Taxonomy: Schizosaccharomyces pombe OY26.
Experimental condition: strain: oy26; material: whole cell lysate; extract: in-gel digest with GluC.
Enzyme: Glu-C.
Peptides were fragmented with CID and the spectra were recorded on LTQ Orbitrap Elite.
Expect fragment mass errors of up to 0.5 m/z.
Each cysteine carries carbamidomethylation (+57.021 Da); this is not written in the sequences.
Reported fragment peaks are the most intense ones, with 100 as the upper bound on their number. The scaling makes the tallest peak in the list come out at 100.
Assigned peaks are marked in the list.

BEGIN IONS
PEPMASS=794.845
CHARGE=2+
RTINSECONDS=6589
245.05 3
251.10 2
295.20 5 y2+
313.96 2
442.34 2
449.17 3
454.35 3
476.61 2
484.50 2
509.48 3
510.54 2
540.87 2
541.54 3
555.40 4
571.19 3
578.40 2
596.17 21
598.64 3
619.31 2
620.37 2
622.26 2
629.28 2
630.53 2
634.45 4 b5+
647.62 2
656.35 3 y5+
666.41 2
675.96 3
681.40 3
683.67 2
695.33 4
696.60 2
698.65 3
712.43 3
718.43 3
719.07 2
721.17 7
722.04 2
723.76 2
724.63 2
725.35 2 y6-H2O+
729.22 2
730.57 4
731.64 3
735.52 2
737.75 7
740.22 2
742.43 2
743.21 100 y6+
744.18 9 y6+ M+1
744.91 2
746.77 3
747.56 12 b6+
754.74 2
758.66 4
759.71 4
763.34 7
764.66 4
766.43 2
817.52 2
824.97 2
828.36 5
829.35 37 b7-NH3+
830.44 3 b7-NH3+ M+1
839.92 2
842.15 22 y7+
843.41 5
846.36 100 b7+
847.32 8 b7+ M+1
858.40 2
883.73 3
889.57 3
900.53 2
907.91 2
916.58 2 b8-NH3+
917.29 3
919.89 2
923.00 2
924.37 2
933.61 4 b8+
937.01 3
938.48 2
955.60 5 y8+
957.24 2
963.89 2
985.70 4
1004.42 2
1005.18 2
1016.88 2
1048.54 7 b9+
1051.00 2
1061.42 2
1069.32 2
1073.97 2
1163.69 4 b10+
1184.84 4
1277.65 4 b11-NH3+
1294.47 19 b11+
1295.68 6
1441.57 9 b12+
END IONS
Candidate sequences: {"IYQNDLVSDDMFE": "99%"}
Calculated mass: 1587.6763 Da
Bond coverage: 8 of 12
Protein: Probable eukaryotic translation initiation factor 5 (tif5, Q09689)
Protein's organism: Schizosaccharomyces pombe